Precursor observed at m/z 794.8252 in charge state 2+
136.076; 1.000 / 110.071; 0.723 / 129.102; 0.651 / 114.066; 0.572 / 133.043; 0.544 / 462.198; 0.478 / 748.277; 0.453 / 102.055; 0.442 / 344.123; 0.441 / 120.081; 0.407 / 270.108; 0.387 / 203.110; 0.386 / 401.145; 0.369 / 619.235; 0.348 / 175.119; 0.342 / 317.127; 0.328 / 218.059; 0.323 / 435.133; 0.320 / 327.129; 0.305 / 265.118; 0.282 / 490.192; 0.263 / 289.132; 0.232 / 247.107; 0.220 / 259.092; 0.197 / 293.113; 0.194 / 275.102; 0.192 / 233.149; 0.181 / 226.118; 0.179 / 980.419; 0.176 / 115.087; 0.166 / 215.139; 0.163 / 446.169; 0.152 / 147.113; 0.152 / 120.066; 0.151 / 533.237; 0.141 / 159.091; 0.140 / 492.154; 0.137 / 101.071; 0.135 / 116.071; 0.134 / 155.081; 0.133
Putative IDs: {"EYC[Carbamidomethyl]GVPGDGYEELT": "strong"}
Modified residues: carbamidomethylation on C3; Monoisotopic mass: 1587.6399 Da; Matched intensity: 43%; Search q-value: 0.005; Protein match: Protein AMBP (Ambp, Q64240); Protein positions: 334-347; Residues whose order the peaks leave open: E1-Y2, C3-V5, P6-E12
Peak annotations: 120.07 y1 +T, 233.15 y2 +L, 980.42 y9, 293.11 b2 +EY, 215.14 y2-H2O, 275.10 b2-H2O, 435.13 b3-H2O, 492.15 b4-H2O, 102.06 a1, 265.12 a2, 270.11 internal PGD, 317.13 internal C[Carbamidomethyl]GV, 327.13 internal PGDG, 490.19 internal PGDGY, 619.24 internal PGDGYE, 133.04 imm(C(cam)), 136.08 imm(Y)

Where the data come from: Species: Rattus norvegicus. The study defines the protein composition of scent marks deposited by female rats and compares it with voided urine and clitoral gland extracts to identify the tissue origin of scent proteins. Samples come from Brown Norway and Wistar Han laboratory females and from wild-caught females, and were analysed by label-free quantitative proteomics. Sample conditions: method: nanoLC-MS/MS, data-dependent acquisition, label-free. enzyme=trypsin.